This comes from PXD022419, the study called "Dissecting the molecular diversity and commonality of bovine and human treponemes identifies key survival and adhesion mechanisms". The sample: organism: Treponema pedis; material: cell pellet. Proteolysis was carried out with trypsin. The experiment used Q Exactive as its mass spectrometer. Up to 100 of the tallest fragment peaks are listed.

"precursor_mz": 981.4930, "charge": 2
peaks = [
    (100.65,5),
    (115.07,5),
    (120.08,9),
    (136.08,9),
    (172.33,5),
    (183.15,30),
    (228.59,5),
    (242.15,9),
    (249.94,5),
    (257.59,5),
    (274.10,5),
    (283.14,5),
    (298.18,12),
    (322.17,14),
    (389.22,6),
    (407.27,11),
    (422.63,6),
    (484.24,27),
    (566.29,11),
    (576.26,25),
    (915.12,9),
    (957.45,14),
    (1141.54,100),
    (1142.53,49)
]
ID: (pyro)-QLPISGEIPSPANVPSGC(cam)R - toss-up
Observed mass: 1960.971 Da
Fragment ions: 274.10: SGE internal; 283.14: PAN internal; 298.18: PIS internal; 322.17: b3; 484.24: PISGE internal; 566.29: PSPANV internal; 576.26: y5; 957.45: y9; 1141.54: y11